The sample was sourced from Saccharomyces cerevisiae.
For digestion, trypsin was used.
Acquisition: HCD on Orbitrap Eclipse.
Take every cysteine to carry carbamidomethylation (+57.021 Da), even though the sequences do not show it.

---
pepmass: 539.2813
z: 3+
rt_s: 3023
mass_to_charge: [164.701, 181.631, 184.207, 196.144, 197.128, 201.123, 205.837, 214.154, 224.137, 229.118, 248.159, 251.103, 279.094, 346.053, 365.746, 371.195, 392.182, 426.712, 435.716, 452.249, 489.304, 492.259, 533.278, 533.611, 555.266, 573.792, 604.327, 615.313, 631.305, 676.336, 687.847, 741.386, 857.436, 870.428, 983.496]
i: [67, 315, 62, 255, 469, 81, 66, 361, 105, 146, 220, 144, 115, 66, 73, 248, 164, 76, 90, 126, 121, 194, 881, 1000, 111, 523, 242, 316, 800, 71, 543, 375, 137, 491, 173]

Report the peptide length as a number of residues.
13 amino acid residues.

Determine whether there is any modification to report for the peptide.
No, there is none to report.

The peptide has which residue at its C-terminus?
Lysine, K.

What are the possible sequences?
QILDYIEHDLQTK
Match confidence: firm

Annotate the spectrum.
m/z 201.123: LD-CO internal
m/z 214.154: a2
m/z 224.137: b2-H2O
m/z 229.118: LD internal
m/z 248.159: y2
m/z 251.103: DY-CO internal
m/z 279.094: DY internal
m/z 371.195: y6^2+
m/z 392.182: LDY internal
m/z 426.712: y7-H2O^2+
m/z 435.716: y7^2+
m/z 452.249: b4-H2O
m/z 489.304: y4
m/z 492.259: y8^2+
m/z 533.278: parent-H2O^3+
m/z 533.611: parent-H2O^3+ iso1
m/z 555.266: b9-H2O^2+
m/z 573.792: y9^2+
m/z 604.327: y5
m/z 615.313: b5-H2O
m/z 631.305: y10^2+
m/z 687.847: y11^2+
m/z 741.386: y6
m/z 857.436: b7-H2O
m/z 870.428: y7

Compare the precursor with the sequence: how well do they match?
-2.0 ppm, based on a calculated m/z of 539.2824.

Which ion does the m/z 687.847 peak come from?
That peak, m/z 687.847, is y11^2+: the last 11 residues (LDYIEHDLQTK), charge 2+.

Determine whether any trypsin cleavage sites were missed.
None were missed.